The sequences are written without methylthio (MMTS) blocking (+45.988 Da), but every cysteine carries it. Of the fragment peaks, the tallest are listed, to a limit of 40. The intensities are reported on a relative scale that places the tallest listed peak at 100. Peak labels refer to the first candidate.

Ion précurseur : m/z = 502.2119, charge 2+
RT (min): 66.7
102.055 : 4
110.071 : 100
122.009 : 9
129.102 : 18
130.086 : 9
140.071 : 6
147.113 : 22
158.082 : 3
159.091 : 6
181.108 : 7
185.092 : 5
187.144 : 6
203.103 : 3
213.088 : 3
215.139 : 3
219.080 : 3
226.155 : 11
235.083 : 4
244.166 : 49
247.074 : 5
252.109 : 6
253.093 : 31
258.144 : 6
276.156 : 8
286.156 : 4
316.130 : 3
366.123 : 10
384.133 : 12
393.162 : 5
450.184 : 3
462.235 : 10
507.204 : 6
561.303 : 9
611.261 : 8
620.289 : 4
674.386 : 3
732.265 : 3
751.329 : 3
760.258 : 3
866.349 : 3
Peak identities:
110.071  H immonium
129.102  y1-H2O
130.086  y1-NH3
147.113  y1
219.080  internal N(deam)M-CO
226.155  y2-H2O
235.083  b2-H2O
244.166  y2
247.074  internal N(deam)M
253.093  b2
366.123  b3-H2O
384.133  b3
393.162  y3
450.184  y4
507.204  y5
611.261  b6
620.289  y6
732.265  a7
751.329  y7
760.258  b7
866.349  y8
Possible sequences: {"HN(deam)MLGGCPK": "99%"}
Modified residues: deamidation on N2
Bonds covered: 8 of 8
From protein: Glutathione S-transferase class-mu 26 kDa isozyme (P08515)
Position in protein: 79-87
Protein's organism: Schistosoma japonicum
Neutral mass: 1002.409 Da
Order taken from the database: none

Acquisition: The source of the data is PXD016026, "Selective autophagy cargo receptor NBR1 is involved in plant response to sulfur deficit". Source species: Arabidopsis thaliana. The study asks how the selective autophagy cargo receptor NBR1 acts in the Arabidopsis response to sulfur deficit. For TAP-MS, NBR1-TAP and empty TAP control lines were grown hydroponically in sulfur-sufficient medium or in sulfur-deficient medium for 4 or 10 days. Shoots and roots were analysed separately in biological duplicates to find proteins co-purifying with NBR1. Proteins were proteolysed with trypsin. The instrument was LTQ Orbitrap Velos, and the fragmentation method was HCD.